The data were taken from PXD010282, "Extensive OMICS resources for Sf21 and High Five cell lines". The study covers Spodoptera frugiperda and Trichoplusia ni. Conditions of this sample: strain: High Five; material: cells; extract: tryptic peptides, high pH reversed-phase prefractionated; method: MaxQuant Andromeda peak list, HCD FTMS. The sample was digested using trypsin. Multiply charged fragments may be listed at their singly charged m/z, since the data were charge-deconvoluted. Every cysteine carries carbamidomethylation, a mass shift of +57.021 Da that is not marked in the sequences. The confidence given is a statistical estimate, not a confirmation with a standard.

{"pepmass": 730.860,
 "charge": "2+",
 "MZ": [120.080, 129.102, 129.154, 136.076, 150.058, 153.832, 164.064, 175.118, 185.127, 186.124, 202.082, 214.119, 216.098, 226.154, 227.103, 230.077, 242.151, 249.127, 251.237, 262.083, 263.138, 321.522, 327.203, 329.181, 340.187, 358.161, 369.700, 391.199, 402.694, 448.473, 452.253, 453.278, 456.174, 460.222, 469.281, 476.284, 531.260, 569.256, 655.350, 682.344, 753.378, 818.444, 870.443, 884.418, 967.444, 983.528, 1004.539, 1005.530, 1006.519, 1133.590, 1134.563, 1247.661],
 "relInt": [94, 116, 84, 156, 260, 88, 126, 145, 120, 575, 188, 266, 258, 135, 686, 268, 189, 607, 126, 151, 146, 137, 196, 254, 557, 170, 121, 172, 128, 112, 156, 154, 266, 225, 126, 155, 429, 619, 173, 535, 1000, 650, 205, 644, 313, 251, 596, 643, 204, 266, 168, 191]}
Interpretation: NDPEILAMTNLVM, 99%
Theoretical neutral mass: 1459.7051 Da
Intensity explained: 40%
Cleavages seen: 8 of 12
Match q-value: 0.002
Measured neutral mass: 1459.705 Da
Termini: one end was not made by the enzyme
Residues whose order the peaks leave open: N1-D2, P3-E4, T9-L11
Fragment matches: 150.06 is y1, 249.13 is y2, 230.08 is b2, 456.17 is b4, 569.26 is b5, 682.34 is b6, 753.38 is b7, 884.42 is b8, 202.08 is a2, 327.20 is int. NLV, 329.18 is int. TNL, 340.19 is int. PEI, 460.22 is int. MTNL, 655.35 is int. PEILAM